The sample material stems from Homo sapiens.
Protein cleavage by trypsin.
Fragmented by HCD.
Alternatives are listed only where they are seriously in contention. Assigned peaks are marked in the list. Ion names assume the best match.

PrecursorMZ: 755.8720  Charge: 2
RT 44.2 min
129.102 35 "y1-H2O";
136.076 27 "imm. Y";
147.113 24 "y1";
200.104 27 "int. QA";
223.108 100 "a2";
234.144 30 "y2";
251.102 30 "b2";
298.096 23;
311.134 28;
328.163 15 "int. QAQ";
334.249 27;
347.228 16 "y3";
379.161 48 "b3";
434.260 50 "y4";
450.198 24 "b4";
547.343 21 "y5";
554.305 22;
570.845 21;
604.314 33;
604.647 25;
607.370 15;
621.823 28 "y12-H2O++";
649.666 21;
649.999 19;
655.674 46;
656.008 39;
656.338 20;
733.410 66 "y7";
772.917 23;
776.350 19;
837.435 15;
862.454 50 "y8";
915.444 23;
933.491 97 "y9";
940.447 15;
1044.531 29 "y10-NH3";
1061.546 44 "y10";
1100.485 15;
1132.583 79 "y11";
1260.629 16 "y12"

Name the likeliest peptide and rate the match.
1. SYQAQAEGEISLSK, probability 0.99

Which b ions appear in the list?
b2, b3 and b4.

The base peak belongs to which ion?
The signal at m/z 223.108 is annotated a2: the first 2 residues (SY), charge 1+, minus CO.